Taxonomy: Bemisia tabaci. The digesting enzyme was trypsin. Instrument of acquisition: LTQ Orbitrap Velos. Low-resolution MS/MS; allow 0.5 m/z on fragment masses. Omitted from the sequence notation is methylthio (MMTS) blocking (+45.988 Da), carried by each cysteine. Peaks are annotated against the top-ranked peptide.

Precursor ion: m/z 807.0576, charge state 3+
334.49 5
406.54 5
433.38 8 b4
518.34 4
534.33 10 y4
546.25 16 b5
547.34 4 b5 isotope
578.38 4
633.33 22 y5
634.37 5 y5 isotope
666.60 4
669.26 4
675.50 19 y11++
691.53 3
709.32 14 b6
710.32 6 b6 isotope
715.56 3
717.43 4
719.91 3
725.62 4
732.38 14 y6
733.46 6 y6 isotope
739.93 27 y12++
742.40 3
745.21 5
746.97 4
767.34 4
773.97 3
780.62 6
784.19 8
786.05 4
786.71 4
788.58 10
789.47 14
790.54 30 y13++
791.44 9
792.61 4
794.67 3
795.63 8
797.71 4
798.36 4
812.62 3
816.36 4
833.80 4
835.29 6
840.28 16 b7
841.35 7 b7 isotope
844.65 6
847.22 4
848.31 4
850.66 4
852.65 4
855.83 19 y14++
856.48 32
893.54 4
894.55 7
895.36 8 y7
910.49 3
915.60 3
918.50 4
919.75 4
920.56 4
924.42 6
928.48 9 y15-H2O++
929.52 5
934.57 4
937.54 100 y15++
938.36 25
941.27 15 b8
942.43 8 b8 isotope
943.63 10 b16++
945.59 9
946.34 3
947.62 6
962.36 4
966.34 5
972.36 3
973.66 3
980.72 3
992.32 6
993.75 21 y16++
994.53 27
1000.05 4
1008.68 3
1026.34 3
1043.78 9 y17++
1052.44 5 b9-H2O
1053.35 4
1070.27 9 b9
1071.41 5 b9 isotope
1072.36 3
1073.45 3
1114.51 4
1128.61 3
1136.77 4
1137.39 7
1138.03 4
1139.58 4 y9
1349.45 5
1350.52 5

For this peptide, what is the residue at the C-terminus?
K, lysine.

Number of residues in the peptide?
The peptide is 20 residues long.

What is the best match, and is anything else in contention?
GFEVIYMTEPIDEYVVQQMK
Match confidence: secure, 99%

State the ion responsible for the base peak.
Assignment for m/z 937.54: y15++, i.e. the last 15 residues (YMTEPIDEYVVQQMK), charge 2+.

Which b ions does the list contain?
b4, b5, b6, b7, b8, b9 and b16.

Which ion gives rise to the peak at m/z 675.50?
The ion at m/z 675.50 is y11++, corresponding to the last 11 residues (PIDEYVVQQMK), charge 2+.

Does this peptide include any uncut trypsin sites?
Zero missed sites.